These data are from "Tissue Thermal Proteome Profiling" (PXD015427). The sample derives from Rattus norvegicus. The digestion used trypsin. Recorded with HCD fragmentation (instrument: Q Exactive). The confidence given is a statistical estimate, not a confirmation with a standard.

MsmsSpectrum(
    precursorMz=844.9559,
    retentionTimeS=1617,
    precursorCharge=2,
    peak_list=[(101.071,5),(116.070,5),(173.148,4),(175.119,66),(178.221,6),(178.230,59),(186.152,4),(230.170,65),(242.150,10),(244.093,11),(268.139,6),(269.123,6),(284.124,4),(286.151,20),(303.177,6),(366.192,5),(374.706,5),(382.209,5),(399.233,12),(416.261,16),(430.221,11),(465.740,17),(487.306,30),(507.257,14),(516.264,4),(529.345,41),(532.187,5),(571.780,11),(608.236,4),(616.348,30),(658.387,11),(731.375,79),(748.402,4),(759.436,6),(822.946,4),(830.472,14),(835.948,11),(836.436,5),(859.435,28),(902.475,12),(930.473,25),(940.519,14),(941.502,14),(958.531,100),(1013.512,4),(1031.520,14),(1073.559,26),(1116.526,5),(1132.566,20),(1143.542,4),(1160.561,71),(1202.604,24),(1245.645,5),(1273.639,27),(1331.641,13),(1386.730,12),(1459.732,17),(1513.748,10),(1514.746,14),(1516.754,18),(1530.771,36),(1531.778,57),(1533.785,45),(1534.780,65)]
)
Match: K(tmt)EEDQATEILQR
Assignment confidence: 65%
Also possible: (tmt)-KEEDQATEILQR, probability 35%
Localization is not certain.
Species: Rattus norvegicus
Neutral mass: 1687.897 Da
Ions assigned (first sequence): 958.53 is y8+, 731.38 is b4+, 1160.56 is b8+, 175.12 is y1+, 230.17 is cleaved tag, 529.35 is y4+, 487.31 is b2+, 616.35 is b3+, 859.44 is b5+, 1273.64 is b9+, 1073.56 is y9+, 930.47 is b6+, 1202.60 is y10+, 286.15 is y2-NH3+, 1132.57 is a8+, 465.74 is b6++, 416.26 is y3+, 941.50 is y8-NH3+, 1031.52 is b7+, 830.47 is y7+, 507.26 is b7-H2O++, 940.52 is y8-H2O+, 1331.64 is y11+, 1386.73 is b10+, 399.23 is y3-NH3+, 902.48 is a6+, 835.95 is prec-H2O++, 658.39 is y5+, 571.78 is b8-H2O++, 244.09 is internal DQ, 242.15 is internal LQ, 759.44 is y6+, 303.18 is y2+, 1245.65 is a9+, 836.44 is prec-NH3++, 101.07 is Imm-Q, 1143.54 is b8-NH3+, 516.26 is b7++, 1013.51 is b7-H2O+